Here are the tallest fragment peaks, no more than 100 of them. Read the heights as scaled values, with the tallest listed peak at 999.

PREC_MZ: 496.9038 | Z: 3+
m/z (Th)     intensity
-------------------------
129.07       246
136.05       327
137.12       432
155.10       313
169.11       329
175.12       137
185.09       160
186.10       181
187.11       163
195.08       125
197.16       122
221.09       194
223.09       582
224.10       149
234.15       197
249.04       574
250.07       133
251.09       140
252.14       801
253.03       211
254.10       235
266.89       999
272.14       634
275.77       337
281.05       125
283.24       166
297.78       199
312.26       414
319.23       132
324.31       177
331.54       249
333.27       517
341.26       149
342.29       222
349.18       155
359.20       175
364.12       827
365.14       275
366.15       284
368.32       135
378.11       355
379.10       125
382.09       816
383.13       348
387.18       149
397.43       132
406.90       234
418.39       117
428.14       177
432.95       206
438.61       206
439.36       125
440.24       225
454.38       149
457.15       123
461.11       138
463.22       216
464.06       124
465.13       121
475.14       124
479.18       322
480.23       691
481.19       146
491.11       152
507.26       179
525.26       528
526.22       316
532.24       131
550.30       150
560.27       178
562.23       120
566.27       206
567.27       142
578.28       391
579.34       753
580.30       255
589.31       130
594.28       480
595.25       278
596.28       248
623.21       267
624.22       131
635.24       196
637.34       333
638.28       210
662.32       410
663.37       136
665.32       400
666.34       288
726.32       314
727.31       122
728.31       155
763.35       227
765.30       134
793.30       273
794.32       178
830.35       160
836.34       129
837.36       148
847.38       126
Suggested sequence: EHDPVGQM[Oxidation]VNNPK[Label:13C(6)15N(2)] (99%)
Elemental formula: C55[13C]6H97N17[15N]2O22S; Precursor mass error: -1.5 ppm; Explained intensity: 32%; Backbone bonds with an ion: 10 of 12; Protein match: Exportin-2 (CSE1L, P55060); Protein positions: 913-925; Species: Homo sapiens; Neutral mass: 1487.690 Da; Stretches of unproven order: E1-D3
Interpreted peaks:
| m/z | ion |
|---|---|
| 364.12 | y6²⁺ or b3-H2O |
| 382.09 | b3 |
| 252.14 | y2 |
| 579.34 | y5 |
| 480.23 | y4 |
| 249.04 | b2-H2O |
| 137.12 | y1-H2O |
| 578.28 | b5 |
| 479.18 | b4 |
| 726.32 | y6 |
| 155.10 | y1 |
| 366.15 | y3 |
| 580.30 | y5 M+1 |
| 763.35 | b7 |
| 463.22 | y4-NH3 |
| 234.15 | y2-H2O |
| 635.24 | b6 |
| 349.18 | y3-NH3 |
| 481.19 | y4 M+1 |
| 461.11 | b4-H2O |
| 727.31 | y6 M+1 |
| 562.23 | b10²⁺ or y5-NH3 |

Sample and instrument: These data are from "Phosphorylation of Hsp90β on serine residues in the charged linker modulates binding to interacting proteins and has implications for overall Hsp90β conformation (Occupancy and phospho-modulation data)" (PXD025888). Material from Homo sapiens was analysed. MS used: Orbitrap Fusion. Fragment m/z values are accurate only to about 0.5.